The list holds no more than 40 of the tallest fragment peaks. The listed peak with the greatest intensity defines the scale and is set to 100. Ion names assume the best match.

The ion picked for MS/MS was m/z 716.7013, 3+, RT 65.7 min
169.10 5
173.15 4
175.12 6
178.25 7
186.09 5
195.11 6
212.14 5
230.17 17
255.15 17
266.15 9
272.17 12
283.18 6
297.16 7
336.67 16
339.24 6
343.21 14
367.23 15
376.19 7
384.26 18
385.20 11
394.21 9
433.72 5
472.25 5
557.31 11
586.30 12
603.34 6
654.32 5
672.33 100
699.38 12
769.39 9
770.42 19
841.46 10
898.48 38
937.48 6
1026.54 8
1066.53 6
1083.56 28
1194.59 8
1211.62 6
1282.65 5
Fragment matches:
mz,ion
175.12,y1
272.17,y2
343.21,y3
472.25,y4
586.30,y5
699.38,y6
770.42,y7
841.46,y8
898.48,y9
1026.54,y10
1083.56,y11
1211.62,y12
1282.65,y13
367.23,b1
557.31,b2
672.33,b3
336.67,b3^2+
769.39,b4
385.20,b4^2+
433.72,b5^2+
937.48,b6
654.32,b10^2+
255.15,y2-NH3
1066.53,y11-NH3
1194.59,y12-NH3
376.19,b4-H2O^2+
339.24,a1
169.10,internal PA
186.09,internal QG
195.11,internal PP
266.15,internal PPA
297.16,internal PAQ
394.21,internal PPAQ
230.17,cleaved tag
Sequence: (+229.16)-HW(+3.99)DPPAQGQGAALNEAPR - 90%
Formula: C90[13C]4H143N28[15N]O29; Monoisotopic mass: 2147.0711 Da; Error: +5.1 ppm; Bond coverage: 17 of 17; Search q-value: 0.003; From protein: Nickel-dependent hydrogenase large subunit (Dhaf_3270, B8G2D8); Location: 416-433; Order not shown by the fragments: none

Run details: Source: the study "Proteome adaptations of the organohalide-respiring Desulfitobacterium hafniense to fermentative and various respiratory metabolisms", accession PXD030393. Species of origin: Desulfitobacterium hafniense DCB-2. Protease used: trypsin. The instrument in this experiment was Orbitrap Fusion Lumos; ions were fragmented by HCD.